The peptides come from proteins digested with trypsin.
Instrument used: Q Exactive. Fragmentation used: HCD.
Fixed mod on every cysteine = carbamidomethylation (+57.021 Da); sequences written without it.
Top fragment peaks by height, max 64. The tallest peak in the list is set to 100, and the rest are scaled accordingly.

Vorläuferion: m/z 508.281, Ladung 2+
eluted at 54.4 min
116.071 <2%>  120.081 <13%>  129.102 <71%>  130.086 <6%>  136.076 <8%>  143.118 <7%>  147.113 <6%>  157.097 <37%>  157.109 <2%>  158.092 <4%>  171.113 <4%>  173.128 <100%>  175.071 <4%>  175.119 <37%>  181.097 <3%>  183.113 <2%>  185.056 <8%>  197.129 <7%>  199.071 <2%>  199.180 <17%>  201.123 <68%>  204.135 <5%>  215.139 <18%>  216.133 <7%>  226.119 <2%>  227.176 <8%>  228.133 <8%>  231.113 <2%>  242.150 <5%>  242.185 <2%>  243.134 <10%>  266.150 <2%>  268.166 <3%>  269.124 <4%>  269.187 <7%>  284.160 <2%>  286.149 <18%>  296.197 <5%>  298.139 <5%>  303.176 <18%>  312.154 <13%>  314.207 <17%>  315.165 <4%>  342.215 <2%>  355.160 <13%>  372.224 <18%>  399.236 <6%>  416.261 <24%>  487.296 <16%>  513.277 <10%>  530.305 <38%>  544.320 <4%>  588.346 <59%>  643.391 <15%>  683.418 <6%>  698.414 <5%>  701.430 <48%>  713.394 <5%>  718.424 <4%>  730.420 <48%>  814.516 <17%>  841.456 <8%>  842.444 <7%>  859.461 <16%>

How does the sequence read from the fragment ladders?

At charge 2+, a precursor m/z of 508.281 gives a neutral mass of 1014.547 Da.

y-ion ladder, read starting at the C-terminus, from H2O plus a proton (19.018):
y1 175.119: +156.101 = R
y2 303.176: +128.057 = Q
y3 416.261: +113.085 = L/I
y4 530.305: +114.044 = N
y5 643.391: +113.086 = L/I
y6 730.420: +87.029 = S
y7 859.461: +129.041 = E
Taking the last y ion from MH+ leaves 156.09 = a gap, perhaps R, or G + V

The steps fix [156.09 Da]ESLNLQR, where a mass stands for residues that they leave open. L is written for L/I.

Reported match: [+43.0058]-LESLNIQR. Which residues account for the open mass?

[+43.0058]-L weighs 156.090, for the gap of 156.09.
Total: 1014.546 Da calculated, 1014.547 Da from the precursor.

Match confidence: probable
Identified fragments:
- 129.102: a1
- 157.097: b1
- 157.109: y1-H2O
- 158.092: y1-NH3
- 175.119: y1
- 286.149: y2-NH3
- 303.176: y2
- 315.165: internal-SLN
- 355.160: b3-H2O
- 399.236: y3-NH3
- 416.261: y3
- 513.277: y4-NH3
- 530.305: y4
- 643.391: y5
- 730.420: y6
- 842.444: y7-NH3
- 859.461: y7